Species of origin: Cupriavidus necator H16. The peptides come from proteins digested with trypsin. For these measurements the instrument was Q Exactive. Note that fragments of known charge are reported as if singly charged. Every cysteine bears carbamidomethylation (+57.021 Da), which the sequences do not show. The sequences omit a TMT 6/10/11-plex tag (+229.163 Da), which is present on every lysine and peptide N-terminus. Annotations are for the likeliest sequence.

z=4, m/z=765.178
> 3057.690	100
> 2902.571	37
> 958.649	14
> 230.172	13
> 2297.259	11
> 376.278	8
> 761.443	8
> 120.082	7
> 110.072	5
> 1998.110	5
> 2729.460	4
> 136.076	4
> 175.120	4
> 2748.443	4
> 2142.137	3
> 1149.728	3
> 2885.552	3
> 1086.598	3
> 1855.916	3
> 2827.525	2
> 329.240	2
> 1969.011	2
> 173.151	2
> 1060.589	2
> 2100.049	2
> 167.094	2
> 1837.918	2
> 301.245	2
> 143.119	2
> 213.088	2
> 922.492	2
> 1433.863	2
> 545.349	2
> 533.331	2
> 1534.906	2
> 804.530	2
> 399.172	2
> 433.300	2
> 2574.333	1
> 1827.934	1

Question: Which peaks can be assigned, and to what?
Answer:
376.278	y1 +K
958.649	y4 +PQK
545.349	y5(2+) +M
1433.863	y9
1534.906	y10 +T
1998.110	y13 +RFC
2297.259	y16 +IAD
2729.460	y20
329.240	b1 +V
533.331	b3 +GF
761.443	b5 +ID
1060.589	b8 +IAD
1855.916	b15
1969.011	b16 +I
2100.049	b17 +M
1837.918	b15-18
301.245	a1
1827.934	a15
3057.690	prec
120.082	imm. F
230.172	intact tag

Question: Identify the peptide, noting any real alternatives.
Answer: {"VGFIDIADRFCTGSSIMPQKK": "99%"}

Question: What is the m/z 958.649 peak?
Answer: m/z 958.649 is identified as y4, representing the last 4 residues (PQKK), charge 1+.

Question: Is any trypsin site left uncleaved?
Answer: Count: 2. Location: after R9 and K20.

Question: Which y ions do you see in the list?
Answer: y1, y4, y5, y9, y10, y13, y16 and y20.